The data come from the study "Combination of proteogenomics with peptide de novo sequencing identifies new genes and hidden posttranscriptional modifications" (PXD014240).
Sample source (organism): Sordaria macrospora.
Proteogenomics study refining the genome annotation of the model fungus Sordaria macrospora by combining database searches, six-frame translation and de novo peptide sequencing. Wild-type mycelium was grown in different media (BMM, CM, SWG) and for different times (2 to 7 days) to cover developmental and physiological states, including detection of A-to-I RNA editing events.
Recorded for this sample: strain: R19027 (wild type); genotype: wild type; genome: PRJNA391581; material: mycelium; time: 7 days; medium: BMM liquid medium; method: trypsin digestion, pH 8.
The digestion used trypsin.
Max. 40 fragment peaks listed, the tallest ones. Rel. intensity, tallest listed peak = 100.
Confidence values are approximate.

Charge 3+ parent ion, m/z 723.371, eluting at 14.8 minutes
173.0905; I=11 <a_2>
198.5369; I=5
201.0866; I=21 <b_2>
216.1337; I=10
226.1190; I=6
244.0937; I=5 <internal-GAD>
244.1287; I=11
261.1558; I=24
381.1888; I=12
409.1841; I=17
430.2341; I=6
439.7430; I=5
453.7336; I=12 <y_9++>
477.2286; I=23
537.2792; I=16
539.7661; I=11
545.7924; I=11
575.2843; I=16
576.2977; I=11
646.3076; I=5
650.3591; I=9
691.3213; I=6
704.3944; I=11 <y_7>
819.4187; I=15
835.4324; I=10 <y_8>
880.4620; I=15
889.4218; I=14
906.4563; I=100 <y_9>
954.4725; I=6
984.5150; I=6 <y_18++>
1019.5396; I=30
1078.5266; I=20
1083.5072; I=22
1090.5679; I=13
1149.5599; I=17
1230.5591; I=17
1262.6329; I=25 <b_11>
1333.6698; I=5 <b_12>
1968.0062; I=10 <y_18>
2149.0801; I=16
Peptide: EALKT(ph)NEVVVVAMGADVSKK
How sure: less likely, 25%
Alternative assignments: EASTMDYITKRLLGNVDGGK - less likely, 20%
Measured neutral mass: 2167.091 Da